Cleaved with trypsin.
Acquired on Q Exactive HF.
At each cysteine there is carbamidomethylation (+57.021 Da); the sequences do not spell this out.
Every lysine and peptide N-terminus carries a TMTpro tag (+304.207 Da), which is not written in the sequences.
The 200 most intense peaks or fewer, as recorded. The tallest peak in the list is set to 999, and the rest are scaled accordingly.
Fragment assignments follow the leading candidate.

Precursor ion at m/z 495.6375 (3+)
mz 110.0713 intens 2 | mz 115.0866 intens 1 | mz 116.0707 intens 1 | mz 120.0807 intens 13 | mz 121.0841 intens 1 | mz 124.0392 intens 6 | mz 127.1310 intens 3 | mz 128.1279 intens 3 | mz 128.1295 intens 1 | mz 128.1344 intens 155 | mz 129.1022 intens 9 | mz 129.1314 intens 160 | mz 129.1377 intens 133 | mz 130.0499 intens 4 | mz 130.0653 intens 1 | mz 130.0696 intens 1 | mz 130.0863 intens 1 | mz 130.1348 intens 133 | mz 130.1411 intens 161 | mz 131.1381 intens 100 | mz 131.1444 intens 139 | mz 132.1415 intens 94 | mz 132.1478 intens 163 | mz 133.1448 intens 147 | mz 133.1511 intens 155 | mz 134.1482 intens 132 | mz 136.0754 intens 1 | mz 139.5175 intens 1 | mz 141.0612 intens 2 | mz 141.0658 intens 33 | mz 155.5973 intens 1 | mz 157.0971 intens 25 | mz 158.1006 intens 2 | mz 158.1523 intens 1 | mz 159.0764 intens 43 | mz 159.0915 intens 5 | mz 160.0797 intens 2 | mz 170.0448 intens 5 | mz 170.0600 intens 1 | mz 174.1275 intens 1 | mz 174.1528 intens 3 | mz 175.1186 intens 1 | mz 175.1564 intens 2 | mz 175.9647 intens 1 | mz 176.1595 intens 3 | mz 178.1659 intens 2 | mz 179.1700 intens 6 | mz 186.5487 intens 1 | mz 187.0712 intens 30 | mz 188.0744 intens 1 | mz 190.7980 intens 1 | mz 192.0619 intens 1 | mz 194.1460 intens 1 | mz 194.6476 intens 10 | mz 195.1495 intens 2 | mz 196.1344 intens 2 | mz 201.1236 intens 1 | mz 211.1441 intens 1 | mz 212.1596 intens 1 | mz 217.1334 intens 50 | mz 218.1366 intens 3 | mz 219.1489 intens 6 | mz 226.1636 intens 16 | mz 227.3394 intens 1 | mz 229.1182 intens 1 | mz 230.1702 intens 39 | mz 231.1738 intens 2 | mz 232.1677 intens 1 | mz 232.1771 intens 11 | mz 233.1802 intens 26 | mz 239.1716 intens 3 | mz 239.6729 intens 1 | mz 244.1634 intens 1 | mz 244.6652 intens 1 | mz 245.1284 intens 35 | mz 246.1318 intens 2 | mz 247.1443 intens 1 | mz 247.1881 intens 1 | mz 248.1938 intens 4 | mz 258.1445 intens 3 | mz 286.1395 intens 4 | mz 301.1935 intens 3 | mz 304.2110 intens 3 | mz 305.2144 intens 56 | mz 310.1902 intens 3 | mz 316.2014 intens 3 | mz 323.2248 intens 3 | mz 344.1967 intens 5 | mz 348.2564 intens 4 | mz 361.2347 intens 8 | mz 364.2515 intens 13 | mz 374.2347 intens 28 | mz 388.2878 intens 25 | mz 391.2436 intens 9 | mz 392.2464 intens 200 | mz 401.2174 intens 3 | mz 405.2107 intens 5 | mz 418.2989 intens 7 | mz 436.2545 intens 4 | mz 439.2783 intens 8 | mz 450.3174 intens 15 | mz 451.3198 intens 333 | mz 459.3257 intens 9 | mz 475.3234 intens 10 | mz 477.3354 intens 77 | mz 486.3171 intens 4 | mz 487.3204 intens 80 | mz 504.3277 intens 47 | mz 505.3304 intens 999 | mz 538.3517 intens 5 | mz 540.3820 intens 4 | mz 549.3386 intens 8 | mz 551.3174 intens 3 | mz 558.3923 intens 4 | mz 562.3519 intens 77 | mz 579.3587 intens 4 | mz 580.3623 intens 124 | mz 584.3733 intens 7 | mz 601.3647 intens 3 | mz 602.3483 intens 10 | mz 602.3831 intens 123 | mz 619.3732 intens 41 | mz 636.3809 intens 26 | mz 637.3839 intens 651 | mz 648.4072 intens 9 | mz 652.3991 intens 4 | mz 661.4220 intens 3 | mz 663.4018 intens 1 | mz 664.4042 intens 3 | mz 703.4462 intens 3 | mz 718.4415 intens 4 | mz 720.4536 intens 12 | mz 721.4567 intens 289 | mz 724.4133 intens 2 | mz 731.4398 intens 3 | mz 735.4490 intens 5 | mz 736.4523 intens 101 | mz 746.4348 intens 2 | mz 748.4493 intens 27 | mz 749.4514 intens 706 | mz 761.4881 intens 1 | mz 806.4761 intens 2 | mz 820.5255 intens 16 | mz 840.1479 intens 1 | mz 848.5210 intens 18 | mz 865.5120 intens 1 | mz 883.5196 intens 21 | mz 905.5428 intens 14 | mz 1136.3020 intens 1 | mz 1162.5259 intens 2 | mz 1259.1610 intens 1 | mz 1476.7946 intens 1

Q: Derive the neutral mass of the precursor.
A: 1483.891 Da; that is (m/z − 1.00728) times 3.

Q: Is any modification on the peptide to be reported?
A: Modifications to report: none.

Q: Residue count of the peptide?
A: Length: 8 residues.

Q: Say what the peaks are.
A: y1 = 451.3198; y1^2 = 226.1636; y2 = 580.3623; y3 = 637.3839; y4 = 736.4523; y5 = 883.5196; b1 = 392.2464; b2 = 505.3304; b3 = 602.3831; b4 = 749.4514; b5 = 848.5210; b6 = 905.5428; y2-H2O = 562.3519; y3-H2O = 619.3732; y3-H2O^2 = 310.1902; y4-H2O = 718.4415; y5-H2O = 865.5120; b2-H2O = 487.3204; b3-H2O = 584.3733; b4-H2O = 731.4398; a1 = 364.2515; a2 = 477.3354; a4 = 721.4567; a5 = 820.5255; int. VG-CO = 129.1022; int. VG = 157.0971; int. GE-CO = 159.0764; int. GE = 187.0712; int. LP = 211.1441; int. PF-CO = 217.1334; int. FV-CO = 219.1489; int. PF = 245.1284; int. FV = 247.1443; int. VGE = 286.1395; int. PFV = 344.1967; int. PFVG = 401.2174; immonium F = 120.0807; intact tag = 305.2144; reporter ion = 127.1310; reporter ion = 128.1279; reporter ion = 128.1295; reporter ion = 128.1344; reporter ion = 129.1314; reporter ion = 129.1377; reporter ion = 130.1348; reporter ion = 130.1411; reporter ion = 131.1381; reporter ion = 131.1444; reporter ion = 132.1415; reporter ion = 132.1478; reporter ion = 133.1448; reporter ion = 133.1511; reporter ion = 134.1482; immonium F isotope = 121.0841; int. VG isotope = 158.1006; int. GE-CO isotope = 160.0797; int. GE isotope = 188.0744; int. PF-CO isotope = 218.1366; int. PF isotope = 246.1318

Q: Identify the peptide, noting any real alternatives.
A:
#1 SLPFVGEK [99%]

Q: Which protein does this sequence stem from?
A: Protein phosphatase 3 catalytic subunit alpha (Ppp3ca, P63329), residues 353 to 360; number of other genes with the same peptide: 2.